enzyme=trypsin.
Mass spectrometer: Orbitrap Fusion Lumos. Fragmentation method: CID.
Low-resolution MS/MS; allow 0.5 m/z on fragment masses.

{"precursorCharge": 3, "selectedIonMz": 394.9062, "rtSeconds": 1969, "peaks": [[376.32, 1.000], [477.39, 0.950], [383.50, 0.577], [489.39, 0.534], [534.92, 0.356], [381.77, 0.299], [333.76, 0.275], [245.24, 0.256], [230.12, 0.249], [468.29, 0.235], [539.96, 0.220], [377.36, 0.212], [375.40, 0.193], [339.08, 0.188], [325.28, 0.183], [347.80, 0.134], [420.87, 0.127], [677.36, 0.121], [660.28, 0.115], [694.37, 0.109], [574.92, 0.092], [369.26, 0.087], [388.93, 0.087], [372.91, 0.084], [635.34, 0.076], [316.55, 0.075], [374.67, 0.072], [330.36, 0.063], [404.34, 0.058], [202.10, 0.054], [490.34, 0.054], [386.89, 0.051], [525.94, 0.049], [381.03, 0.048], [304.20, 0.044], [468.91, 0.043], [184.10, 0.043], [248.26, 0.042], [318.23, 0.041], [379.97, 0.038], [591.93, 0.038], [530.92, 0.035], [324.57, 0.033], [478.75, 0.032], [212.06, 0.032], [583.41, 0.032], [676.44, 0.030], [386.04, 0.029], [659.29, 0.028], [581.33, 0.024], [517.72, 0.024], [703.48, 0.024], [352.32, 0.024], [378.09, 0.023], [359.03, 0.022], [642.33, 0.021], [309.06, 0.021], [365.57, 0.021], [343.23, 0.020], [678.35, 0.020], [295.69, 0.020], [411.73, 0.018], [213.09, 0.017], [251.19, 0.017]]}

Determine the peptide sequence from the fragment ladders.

With m/z 394.9062 and charge 3+, the precursor has a neutral mass of 1181.697 Da.

y ladder as read from the C-terminus, with water plus a proton (19.018) as the base:
y1 376.32: +357.30 = K(+229.16)
y2 489.39: +113.07 = L/I
y4 703.48: +214.09 = a mass that would fit D + V, or L/I + T
End of the y ladder to MH+: 479.22 = an open gap

b-ion series, N-terminus onward, starting at 1.007 (a proton):
b2 230.12: +229.11 = a mass that would fit D + N, or Q + T
b3 343.23: +113.11 = L/I
b5 581.33: +238.10 = a mass that would fit H + T
b6 694.37: +113.04 = L/I
Step from the final b ion to the whole peptide (MH+ - H2O): 470.32 = a mass that would fit K(+229.16) + L/I

Across the two ladders, b 343.23 to the complement of y 703.48: 137.00 = H
Across the two ladders, b 581.33 to the complement of y 703.48: 101.10 = T

From these steps alone: <229.11>LHTLLK(tmt). Leu and Ile weigh the same, so both are written L.

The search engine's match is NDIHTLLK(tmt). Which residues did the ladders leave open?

ND weighs 229.070, for the gap of 229.11.
The whole peptide comes to 1181.697 Da, against 1181.697 measured.

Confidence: very strong, 99%
Peaks accounted for:
376.32,y1+
477.39,y6++
489.39,y2+
534.92,y7++
245.24,y2++
230.12,b2+
377.36,y1+ 13C
325.28,b3-H2O+
347.80,b6++
420.87,y5++
694.37,b6+
388.93,prec-H2O+++
202.10,a2+
490.34,y2+ 13C
581.33,b5+
703.48,y4+
352.32,y4++
343.23,b3+